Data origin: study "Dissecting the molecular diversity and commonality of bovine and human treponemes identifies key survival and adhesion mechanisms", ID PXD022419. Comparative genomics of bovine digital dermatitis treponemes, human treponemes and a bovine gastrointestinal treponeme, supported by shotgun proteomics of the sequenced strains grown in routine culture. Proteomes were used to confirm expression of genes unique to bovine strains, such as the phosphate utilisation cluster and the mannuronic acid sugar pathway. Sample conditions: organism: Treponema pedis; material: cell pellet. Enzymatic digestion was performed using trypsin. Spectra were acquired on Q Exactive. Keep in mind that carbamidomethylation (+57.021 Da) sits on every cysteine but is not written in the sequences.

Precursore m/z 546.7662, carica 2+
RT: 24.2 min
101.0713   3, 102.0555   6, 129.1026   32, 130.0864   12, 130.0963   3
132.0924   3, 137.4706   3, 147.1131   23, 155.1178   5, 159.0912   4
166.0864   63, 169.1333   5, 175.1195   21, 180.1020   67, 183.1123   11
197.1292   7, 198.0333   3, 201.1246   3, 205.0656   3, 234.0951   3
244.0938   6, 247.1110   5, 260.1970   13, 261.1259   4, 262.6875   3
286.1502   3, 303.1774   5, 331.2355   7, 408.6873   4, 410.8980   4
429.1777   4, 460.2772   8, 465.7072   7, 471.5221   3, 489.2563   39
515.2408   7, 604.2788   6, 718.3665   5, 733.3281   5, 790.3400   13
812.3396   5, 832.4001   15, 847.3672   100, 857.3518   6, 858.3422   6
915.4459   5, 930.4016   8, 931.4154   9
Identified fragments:
* 102.0555 = immonium E
* 129.1026 = y1-18
* 130.0864 = y1-17
* 147.1131 = y1
* 197.1292 = b2-64
* 260.1970 = y2
* 261.1259 = b2
* 331.2355 = y3
* 460.2772 = y4
* 718.3665 = y6
* 832.4001 = y7
* 915.4459 = y8-64
First choice: LM[+15.9949]NEEEALK 0.90
Monoisotopic mass: 1091.5169 Da
Mass error: +0.9 ppm
Matched intensity: 24%
Bond coverage: 6 of 8
Protein match: Phosphohexose mutase (TPE_2214, S6A1H9)
Stretches of unproven order: L1-M2